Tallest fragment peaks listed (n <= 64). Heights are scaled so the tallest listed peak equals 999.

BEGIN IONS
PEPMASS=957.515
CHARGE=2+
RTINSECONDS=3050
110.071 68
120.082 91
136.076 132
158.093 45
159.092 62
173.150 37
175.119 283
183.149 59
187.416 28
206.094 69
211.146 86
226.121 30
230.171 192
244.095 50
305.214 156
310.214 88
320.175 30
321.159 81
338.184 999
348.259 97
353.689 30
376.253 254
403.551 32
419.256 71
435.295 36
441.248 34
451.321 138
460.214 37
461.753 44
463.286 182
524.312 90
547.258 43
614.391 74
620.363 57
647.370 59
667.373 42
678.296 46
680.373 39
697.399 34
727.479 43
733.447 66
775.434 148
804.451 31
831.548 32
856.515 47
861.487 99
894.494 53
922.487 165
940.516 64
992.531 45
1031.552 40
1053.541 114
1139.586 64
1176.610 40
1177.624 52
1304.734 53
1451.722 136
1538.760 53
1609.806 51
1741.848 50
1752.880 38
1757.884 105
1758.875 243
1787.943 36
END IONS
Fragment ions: 175.119 y1 +R, 338.184 y2 +Y, 861.487 y7, 992.531 y8 +M, 1139.586 y9 +F, 1451.722 y12 +PSQ, 1538.760 y13 +S, 376.253 b1 +[+304.2071]-A, 463.286 b2 +S, 647.370 b4 +PS, 775.434 b5 +Q, 922.487 b6 +F, 1053.541 b7 +M, 158.093 y1-NH3, 320.175 y2-H2O, 321.159 y2-NH3, 348.259 a1, 435.295 a2, 183.149 internal PL-CO, 211.146 internal PL, 310.214 internal PLV, 524.312 internal PLVVD, 120.082 Imm-F, 136.076 Imm-Y, 305.214 whole tag
Interpretation: [+304.2071]-ASPSQFMPLVVDYR - 0.99
Elemental formula: C81[13C]7H137N19[15N]2O24S; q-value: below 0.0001; Protein match: Polyribonucleotide nucleotidyltransferase 1, mitochondrial (Pnpt1, Q8K1R3); Location: 90-103; Species: Mus musculus; Measured neutral mass: 1913.015 Da; Residues the ladder does not order: P3-S4, P8-D12

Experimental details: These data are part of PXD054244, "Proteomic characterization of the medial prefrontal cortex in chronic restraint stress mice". Sample source (organism): Mus musculus. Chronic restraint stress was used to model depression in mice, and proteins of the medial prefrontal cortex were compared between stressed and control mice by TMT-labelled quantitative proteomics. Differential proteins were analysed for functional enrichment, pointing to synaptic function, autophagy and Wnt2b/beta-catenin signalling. Sample details: material: medial prefrontal cortex. Proteolysis was carried out with trypsin. Measurements were performed with Orbitrap Fusion Lumos as the instrument.